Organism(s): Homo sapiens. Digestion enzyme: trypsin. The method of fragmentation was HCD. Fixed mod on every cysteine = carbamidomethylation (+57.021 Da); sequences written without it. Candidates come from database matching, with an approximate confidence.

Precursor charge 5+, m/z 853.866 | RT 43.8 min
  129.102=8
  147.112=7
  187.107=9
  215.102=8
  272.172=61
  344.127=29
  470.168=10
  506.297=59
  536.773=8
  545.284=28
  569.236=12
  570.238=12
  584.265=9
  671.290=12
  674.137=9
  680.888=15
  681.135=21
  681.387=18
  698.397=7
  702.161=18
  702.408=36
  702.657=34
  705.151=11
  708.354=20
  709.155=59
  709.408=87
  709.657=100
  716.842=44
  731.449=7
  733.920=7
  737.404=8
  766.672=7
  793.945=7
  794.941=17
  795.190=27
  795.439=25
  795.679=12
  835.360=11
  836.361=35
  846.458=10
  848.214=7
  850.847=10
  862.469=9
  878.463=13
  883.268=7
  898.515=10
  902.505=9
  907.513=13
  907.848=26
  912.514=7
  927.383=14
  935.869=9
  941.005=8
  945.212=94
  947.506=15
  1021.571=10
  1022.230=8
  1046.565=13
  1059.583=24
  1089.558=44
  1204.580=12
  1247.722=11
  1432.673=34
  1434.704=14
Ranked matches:
- GRIYLKAEVADEKLHVTVRDAKNLIPMDPNGLSDPYVK - high, 90%
Mods: none
Chemical formula: C190H310N52O57S
Matched intensity: 37%
Cleavages seen: 12 of 37
Protein: Protein kinase C alpha type (PRKCA, P17252)
Residues: 160-197
Precursor neutral mass: 4264.294 Da
Order taken from the database: G1-K6, A7-K13, V16-L24, P26-M27, P29-N30, G31-L32, S33-D34, P35-V37
Marked peaks:
m/z 945.212: b25^3
m/z 506.297: y4
m/z 716.842: y13^2
m/z 1089.558: y10
m/z 1432.673: y13
m/z 344.127: PMD internal
m/z 545.284: y10^2
m/z 907.848: b24^3 M+1
m/z 1059.583: b28^3
m/z 708.354: y6
m/z 907.513: b24^3
m/z 878.463: y8
m/z 1204.580: y11
m/z 862.469: b15^2
m/z 584.265: PNGLSD internal
m/z 737.404: b13^2
m/z 129.102: y1-H2O
m/z 536.773: y10-NH3^2
m/z 147.112: y1
m/z 793.945: b14^2
m/z 731.449: b6